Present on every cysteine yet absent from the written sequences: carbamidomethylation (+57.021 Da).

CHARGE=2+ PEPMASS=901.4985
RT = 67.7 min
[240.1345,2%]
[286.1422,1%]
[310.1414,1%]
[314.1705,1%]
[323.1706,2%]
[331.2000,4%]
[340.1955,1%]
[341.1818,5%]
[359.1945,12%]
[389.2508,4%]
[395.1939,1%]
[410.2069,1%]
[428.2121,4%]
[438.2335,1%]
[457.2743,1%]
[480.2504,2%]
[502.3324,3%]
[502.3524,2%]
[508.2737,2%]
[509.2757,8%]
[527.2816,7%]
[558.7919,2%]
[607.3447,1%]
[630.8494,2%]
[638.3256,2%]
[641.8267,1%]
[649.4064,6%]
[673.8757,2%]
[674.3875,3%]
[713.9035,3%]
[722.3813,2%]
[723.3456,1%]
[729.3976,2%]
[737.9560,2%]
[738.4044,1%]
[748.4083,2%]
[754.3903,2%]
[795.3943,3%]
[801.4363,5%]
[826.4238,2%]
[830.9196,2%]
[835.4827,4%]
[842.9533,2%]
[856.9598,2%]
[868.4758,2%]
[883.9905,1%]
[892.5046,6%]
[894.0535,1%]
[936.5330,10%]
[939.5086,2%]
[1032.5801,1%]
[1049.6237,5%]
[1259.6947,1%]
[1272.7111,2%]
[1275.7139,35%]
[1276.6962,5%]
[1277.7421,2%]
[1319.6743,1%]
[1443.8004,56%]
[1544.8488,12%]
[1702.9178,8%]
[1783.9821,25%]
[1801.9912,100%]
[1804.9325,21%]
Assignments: y3 = 389.2508; y4 = 502.3324; y5 = 649.4064; y6 = 835.4827; y7 = 936.5330; y8 = 1049.6237; y10 = 1275.7139; y11(2+) = 673.8757; y12 = 1443.8004; y13 = 1544.8488; y14(2+) = 801.4363; y15 = 1702.9178; b4 = 359.1945; b6 = 527.2816; y8-NH3 = 1032.5801; y15-H2O(2+) = 842.9533; b3-H2O = 240.1345; b4-H2O = 341.1818; b5-H2O = 438.2335; b6-H2O = 509.2757; a4 = 331.2000; prec-H2O(2+) = 892.5046; prec = 1801.9912; internal PAPE = 395.1939; internal PAPEI = 508.2737
Top candidate: VTGTPAPEITWFLNKK (confidence 0.99)
Chemical formula: C85H132N20O23 | Cleavages seen: 12 of 15 | Observed mass: 1800.982 Da

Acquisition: Sample: Adineta vaga. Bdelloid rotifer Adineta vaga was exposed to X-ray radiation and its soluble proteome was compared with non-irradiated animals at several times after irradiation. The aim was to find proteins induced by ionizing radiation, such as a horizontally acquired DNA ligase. Conditions of this sample: material: whole animal soluble protein extract. The digest was prepared with trypsin. For these measurements the instrument was timsTOF Pro.